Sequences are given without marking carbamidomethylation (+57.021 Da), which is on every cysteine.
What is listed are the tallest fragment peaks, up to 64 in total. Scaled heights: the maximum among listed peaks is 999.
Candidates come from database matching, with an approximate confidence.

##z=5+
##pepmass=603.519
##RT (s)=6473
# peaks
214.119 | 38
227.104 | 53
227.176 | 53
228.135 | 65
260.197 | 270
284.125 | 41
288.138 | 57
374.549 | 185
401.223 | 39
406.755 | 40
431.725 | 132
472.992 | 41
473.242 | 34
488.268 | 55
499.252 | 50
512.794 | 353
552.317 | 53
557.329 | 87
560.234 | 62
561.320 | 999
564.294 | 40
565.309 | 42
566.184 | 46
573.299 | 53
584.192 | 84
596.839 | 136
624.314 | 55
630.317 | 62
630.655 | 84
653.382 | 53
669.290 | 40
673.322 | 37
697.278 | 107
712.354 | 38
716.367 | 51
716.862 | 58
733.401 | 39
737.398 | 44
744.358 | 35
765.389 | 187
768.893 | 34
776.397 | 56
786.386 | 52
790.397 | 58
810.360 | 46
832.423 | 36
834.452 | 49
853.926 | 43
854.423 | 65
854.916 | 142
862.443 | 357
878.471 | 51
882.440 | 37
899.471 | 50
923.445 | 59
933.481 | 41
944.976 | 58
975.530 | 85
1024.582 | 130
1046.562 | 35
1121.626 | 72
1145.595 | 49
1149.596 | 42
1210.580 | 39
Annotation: 260.20 is y2 +IK | 557.33 is y5 +PAE | 406.76 is y7(2+) +RV | 1024.58 is y9 +PD | 512.79 is y9(2+) | 1121.63 is y10 +P | 561.32 is y10(2+) | 374.55 is y10(3+) | 596.84 is y11(2+) +A | 653.38 is y12(2+) +L | 944.98 is y17(2+) | 630.32 is y17(3+) | 499.25 is b5 | 786.39 is b8 +GMV | 899.47 is b9 +L | 552.32 is y10-18(2+) | 882.44 is b9-17 | 214.12 is internal-NV | 227.18 is internal-LI | 228.14 is internal-LN | 288.14 is internal-VGM | 401.22 is internal-GMVL | 565.31 is internal-PPDRV | 584.19 is internal-PE[+23.9581]GFE | 697.28 is internal-PE[+23.9581]GFEL | 630.66 is y17(3+) isotope
Best match: GDLNVGMVLILPEGFELAPPDRVPAEIK and an aluminium ion in place of three protons (+23.958 Da), position not fixed by the fragments - 40%; other - 60%

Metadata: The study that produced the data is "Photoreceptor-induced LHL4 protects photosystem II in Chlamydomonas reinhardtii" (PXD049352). In terms of species, the sample is from Chlamydomonas reinhardtii. Digestion enzyme: trypsin. The spectra were recorded on Orbitrap Exploris 480.